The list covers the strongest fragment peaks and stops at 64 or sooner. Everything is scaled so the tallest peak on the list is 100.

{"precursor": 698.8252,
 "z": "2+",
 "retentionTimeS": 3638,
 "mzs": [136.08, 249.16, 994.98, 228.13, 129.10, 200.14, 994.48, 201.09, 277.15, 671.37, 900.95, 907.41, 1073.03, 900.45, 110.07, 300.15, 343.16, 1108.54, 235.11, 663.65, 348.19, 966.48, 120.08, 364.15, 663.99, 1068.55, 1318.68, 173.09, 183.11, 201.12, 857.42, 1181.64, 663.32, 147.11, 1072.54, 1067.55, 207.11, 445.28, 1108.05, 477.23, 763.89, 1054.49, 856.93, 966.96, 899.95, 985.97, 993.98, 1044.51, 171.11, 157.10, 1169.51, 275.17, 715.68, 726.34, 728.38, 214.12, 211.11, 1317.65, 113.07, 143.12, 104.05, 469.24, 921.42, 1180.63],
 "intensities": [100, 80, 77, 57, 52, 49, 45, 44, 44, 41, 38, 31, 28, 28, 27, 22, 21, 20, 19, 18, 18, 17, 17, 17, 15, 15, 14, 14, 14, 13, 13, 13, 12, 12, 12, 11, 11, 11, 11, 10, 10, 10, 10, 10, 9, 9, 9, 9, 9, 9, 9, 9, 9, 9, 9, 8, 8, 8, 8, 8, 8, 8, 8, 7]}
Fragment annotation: {"y7+": 907.41, "y8+ +F": 1054.49, "y9+ +D": 1169.51, "b2+ +NL": 228.13, "b3+ +D": 343.16, "b2-NH3+": 211.11, "a2+": 200.14, "internal PNEK": 469.24, "internal PNEKEQ": 726.34, "immonium F": 120.08, "immonium Y": 136.08}
Match: NLDFPNEKEQY
ID confidence: probable, 90%
Elemental formula: C62H89N15O22 | Calculated mass: 1395.6307 Da | Error: +3.7 ppm | Explained intensity: 24% | Backbone bonds with an ion: 3 of 10 | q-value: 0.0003 | Taxon: Bacteroides intestinalis | Precursor neutral mass: 1395.636 Da | Order taken from the database: N1-L2, P5-Y11
Probably mixed in: IYAEVAGVGMSADAHHLTASHPEGLGAK (4+, m/z 698.10): y1+ 147.11, y3+ 275.17, b2+ 277.15, b3+ 348.19, y5+ 445.28, b4+ 477.23, y7+ 671.37, y11+ 1067.55, y12+ 1180.63

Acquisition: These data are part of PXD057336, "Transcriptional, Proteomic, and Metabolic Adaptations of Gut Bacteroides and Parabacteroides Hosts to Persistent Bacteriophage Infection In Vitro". Protease used: trypsin. Mass spectrometer: Orbitrap Exploris 480. Fragmentation method: HCD.